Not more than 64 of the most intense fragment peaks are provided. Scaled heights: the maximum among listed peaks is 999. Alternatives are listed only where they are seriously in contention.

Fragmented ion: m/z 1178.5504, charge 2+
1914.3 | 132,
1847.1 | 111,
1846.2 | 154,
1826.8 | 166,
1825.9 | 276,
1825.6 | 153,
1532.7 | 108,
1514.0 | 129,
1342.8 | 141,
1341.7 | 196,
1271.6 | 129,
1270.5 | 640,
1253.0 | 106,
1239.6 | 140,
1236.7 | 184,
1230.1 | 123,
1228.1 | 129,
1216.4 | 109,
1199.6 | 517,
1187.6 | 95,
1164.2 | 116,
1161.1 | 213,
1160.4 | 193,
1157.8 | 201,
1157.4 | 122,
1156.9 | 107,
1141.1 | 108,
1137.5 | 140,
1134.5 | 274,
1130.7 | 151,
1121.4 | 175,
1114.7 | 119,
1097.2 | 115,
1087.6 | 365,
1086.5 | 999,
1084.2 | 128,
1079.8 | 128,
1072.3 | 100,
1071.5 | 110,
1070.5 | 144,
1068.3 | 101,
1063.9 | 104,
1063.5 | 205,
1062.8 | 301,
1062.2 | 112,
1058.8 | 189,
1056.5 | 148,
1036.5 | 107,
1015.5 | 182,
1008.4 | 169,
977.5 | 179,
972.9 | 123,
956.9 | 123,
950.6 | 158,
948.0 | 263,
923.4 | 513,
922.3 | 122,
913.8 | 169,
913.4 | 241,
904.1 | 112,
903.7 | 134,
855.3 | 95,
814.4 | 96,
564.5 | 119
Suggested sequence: NDITSPGGTTAAAIYTADEGQFR
ID confidence: good
Modified residues: none; Formula: C100H154N28O38; Theoretical neutral mass: 2355.0979 Da; Mass error: -4.9 ppm; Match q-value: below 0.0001
Peak annotations: y9 or b12 at 1086.5, y11 at 1270.5, y10 at 1199.6, y8 at 923.4, y18 at 1825.9, y18^2+ at 913.4, y12 at 1341.7, b11 at 1015.5, y18 13C at 1826.8, y12 13C at 1342.8, y11 13C at 1271.6, y19^2+ at 956.9, b13 at 1157.4

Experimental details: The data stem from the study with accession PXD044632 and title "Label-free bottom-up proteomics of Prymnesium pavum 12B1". Organism of origin: Prymnesium parvum. Lyophilized cells lysed in urea/SDS buffer, sonicated, reduced (DTT), alkylated (IAA), trypsin digested; nanoLC C18 (150 mm) 183-min gradient, Orbitrap Fusion positive mode, data-dependent HCD with ion-trap MS2. The sample: strain: 12B1; material: lyophilized cell pellet; extract: tryptic peptides (urea/SDS lysate). Digestion: trypsin. Note that the data were acquired on Orbitrap Fusion with CID fragmentation. Fragment masses are of low resolution, good to about 0.5 m/z.